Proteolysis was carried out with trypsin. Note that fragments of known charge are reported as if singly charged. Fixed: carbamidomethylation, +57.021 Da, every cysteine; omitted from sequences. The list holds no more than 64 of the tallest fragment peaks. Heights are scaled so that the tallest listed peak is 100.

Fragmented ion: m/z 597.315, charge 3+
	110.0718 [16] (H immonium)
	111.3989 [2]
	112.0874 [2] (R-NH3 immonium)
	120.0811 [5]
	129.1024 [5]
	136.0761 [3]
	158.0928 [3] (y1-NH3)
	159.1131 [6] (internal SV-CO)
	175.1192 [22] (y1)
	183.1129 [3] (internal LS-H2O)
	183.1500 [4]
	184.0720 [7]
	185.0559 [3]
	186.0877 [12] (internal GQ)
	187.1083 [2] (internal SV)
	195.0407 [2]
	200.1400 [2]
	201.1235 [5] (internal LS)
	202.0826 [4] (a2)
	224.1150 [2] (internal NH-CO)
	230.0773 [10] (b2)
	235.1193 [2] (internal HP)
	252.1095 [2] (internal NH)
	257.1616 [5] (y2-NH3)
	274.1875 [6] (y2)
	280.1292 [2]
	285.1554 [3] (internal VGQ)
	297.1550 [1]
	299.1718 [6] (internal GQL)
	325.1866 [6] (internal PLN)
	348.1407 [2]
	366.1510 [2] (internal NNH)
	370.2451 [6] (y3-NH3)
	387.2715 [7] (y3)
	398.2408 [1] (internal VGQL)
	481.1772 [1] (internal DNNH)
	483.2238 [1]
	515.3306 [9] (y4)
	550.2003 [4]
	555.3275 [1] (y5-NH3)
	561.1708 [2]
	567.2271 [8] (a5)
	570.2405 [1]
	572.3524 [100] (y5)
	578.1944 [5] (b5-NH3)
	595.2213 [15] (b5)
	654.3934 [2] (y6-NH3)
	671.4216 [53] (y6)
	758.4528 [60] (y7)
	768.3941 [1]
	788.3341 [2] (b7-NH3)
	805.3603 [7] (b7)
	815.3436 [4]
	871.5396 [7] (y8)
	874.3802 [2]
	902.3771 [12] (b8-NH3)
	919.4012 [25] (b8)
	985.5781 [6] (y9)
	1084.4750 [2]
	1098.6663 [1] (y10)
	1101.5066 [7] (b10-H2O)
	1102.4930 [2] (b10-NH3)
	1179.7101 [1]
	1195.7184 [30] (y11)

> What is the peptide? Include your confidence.
  NDNNHPLNLSVGQLVR	0.99

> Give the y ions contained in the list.
y1, y2, y3, y4, y5, y6, y7, y8, y9, y10 and y11.

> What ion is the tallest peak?
The peak at m/z 572.3524 belongs to y5, i.e. the last 5 residues (GQLVR), charge 1+.

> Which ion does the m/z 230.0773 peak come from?
mz=230.0773; ion=b2; description=the first 2 residues (ND), charge 1+